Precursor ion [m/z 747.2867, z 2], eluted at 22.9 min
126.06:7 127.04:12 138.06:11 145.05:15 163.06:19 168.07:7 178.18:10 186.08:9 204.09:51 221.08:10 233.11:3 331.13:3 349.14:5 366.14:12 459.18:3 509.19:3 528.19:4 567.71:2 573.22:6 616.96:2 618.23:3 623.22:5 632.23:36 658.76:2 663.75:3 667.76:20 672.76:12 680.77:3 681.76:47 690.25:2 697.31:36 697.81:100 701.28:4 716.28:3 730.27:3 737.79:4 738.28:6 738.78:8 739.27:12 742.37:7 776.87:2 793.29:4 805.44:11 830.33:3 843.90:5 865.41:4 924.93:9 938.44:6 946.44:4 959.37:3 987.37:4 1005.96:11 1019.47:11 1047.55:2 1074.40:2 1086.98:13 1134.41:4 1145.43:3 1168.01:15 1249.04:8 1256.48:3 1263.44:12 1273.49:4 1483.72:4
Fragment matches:
mz,ion
221.08,y2
349.14,y3
793.29,y7
331.13,b3
459.18,b4
573.22,b5
701.28,b6
830.33,b7
959.37,b8
1074.40,b9
1145.43,b10
1273.49,b11
1256.48,b11-NH3
738.28,precursor-H2O++
738.78,precursor-NH3++
739.27,precursor-NH3++ isotope
Likeliest peptide: SNEQNQEEDAQSD 90%
Modifications: none; Molecular formula: C55H84N18O31; Precursor mass error: +2.6 ppm; Matched intensity: 12%; Cleavages seen: 9 of 12; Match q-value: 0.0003; From protein: Synaptic vesicle glycoprotein 2B (Sv2b, Q8BG39); Organism: Mus musculus

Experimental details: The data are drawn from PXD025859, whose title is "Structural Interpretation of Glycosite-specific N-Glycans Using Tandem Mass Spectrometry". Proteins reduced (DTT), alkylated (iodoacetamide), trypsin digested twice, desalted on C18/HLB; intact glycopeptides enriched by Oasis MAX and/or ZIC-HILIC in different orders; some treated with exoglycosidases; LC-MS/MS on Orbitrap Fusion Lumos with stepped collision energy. Sample conditions: organism: Mus musculus; material: brain; treatment: sialidase. The peptides come from proteins digested with trypsin. Spectra were recorded on Orbitrap Fusion Lumos using HCD fragmentation.